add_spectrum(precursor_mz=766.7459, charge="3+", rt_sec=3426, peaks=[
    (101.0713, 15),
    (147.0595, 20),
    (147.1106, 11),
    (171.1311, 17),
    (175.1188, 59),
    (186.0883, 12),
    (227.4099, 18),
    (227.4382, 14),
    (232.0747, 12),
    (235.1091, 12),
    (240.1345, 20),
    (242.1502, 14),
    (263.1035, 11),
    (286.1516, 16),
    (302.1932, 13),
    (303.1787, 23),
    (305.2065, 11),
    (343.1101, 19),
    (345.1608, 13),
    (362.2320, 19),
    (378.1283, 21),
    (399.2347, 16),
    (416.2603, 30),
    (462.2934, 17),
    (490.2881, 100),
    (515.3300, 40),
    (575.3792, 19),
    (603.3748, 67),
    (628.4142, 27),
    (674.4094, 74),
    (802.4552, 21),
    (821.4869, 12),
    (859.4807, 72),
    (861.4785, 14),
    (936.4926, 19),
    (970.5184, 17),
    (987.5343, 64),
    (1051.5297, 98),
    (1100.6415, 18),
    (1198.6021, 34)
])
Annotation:
y1 +R	175.1188
y2 +Q	303.1787
y3 +L	416.2603
y4 +V	515.3300
y5 +I	628.4142
y6 +C[+71.0371]	802.4552
y7 +G	859.4807
y8 +Q	987.5343
y9 +I	1100.6415
b1 +[+304.2054]-G	362.2320
b2 +Q	490.2881
b3 +I	603.3748
b4 +A	674.4094
b5 +F	821.4869
b6 +D	936.4926
b7 +D	1051.5297
b8 +F	1198.6021
y2-NH3	286.1516
y3-NH3	399.2347
y8-NH3	970.5184
a2	462.2934
a3	575.3792
QG internal	186.0883
GC[+71.0371] internal	232.0747
FD-CO internal	235.1091
QI internal	242.1502
FD internal	263.1035
GC[+71.0371]I internal	345.1608
FDD internal	378.1283
imm(Q)	101.0713
Interpretation: [+304.2054]-GQIAFDDFIQGC[+71.0371]IVLQR
Probability correct: 0.90
PTMs: an iTRAQ 8-plex tag on the N-terminus and propionamide on C12
Intensity explained: 86%
Bond coverage: 16 of 16
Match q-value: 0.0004
Precursor neutral mass: 2297.216 Da
Order not fixed by the main ion series: none

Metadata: The sample originates from Capra hircus. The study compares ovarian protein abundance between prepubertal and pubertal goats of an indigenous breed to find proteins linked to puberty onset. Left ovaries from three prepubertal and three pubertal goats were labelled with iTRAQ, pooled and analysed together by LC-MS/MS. Sample details: strain: Anhui white goat; material: ovary; itraq mix: prepubertal and pubertal ovaries. Proteolysis: trypsin. The mass spectrometer used for acquisition was Q Exactive HF.